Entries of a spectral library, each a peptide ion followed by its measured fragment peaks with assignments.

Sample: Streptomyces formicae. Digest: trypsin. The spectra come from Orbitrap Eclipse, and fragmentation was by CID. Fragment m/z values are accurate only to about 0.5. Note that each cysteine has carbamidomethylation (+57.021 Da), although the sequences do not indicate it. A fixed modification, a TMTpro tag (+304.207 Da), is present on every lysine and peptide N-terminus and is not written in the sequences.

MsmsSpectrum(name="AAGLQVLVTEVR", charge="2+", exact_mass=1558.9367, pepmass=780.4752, peak_list=[(274.10, 16, "y2"), (376.25, 26, "b1"), (447.30, 10, "b2"), (504.32, 12, "b3 or y4"), (684.32, 9), (716.33, 15, "y6"), (721.49, 11), (722.01, 10), (725.75, 13), (727.76, 12), (733.00, 9), (733.35, 9), (745.36, 15, "b5"), (745.73, 13), (750.50, 11), (754.22, 12), (756.89, 54), (758.53, 16), (762.33, 11), (771.46, 15, "parent-H2O²⁺"), (772.00, 9), (844.40, 10, "b6"), (897.47, 12), (943.47, 11, "y8"), (947.94, 10), (948.45, 19), (957.46, 14, "b7"), (1056.69, 27, "y9 or b8"), (1113.63, 23, "y10"), (1184.68, 52, "y11"), (1268.67, 12, "b10-H2O"), (1286.69, 19, "b10"), (1330.73, 12), (1399.82, 29), (1400.80, 12), (1401.81, 17), (1402.80, 34), (1403.78, 49), (1404.79, 100), (1405.83, 40)])
Estimated probability: 99%